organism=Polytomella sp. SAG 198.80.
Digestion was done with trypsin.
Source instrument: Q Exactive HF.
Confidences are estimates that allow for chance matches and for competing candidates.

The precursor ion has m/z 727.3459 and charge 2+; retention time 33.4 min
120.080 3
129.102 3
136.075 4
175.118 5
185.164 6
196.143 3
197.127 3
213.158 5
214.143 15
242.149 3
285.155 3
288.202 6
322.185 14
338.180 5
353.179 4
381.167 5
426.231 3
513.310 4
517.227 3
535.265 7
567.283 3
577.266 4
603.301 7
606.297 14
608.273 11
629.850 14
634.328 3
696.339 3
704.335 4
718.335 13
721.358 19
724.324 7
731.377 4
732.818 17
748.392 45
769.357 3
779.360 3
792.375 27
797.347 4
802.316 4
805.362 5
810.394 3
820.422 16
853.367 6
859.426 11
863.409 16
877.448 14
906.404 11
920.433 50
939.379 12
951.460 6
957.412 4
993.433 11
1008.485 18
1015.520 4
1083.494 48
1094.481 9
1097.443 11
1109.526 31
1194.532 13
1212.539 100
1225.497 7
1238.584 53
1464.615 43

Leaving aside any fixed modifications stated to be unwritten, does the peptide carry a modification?
The answer is no.

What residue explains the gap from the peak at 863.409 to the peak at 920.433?
The gap equals 57.024 and corresponds to glycine (G), which has a residue mass of 57.021.

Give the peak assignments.
imm Y 136.08; y1 175.12; b2 242.15; b3-H2O 353.18; b4-NH3 517.23; y5 535.27; y6 606.30; precursor-H2O²⁺ 718.34; y7 792.38; y8 863.41; y9 920.43; y10 1083.49; y11-H2O 1194.53; y11 1212.54

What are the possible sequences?
1) QIEYGAWAMAASR, probability 0.99

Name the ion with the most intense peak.
The annotation at m/z 1212.539 is y11, which stands for the last 11 residues (EYGAWAMAASR), charge 1+.

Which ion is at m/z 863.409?
m/z 863.409 represents y8, namely the last 8 residues (AWAMAASR), charge 1+.

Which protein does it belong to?
Uncharacterized protein (PPAR00522_LOCUS21968, A0A7S0VWS2, Polytomella parva), residues 156 to 168.

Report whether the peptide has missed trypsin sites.
It has none.